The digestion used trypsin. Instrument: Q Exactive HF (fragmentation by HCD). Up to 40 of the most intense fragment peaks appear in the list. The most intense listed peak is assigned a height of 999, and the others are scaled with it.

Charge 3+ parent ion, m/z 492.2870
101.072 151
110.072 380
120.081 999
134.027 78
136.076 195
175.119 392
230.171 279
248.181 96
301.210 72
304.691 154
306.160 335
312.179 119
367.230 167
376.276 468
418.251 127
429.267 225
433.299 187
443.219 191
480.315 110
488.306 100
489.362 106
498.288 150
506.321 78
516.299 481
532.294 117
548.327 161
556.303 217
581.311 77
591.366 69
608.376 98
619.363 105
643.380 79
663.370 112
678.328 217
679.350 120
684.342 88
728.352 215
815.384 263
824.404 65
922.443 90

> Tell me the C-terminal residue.
K, that is, lysine.

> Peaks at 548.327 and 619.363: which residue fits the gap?
The two peaks differ by 71.036; this matches alanine (A), residue mass 71.037.

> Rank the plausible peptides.
(+229.16)-HIQFTADGK(+229.16)
Conf.: almost certain

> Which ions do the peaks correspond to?
mz,ion
101.072,imm. Q
110.072,imm. H
120.081,imm. F
230.171,whole tag
304.691,b_3 2+
367.230,b_1
376.276,y_1
433.299,y_2
480.315,b_2
548.327,y_3
608.376,b_3
619.363,y_4

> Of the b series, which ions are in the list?
b1, b2 and b3.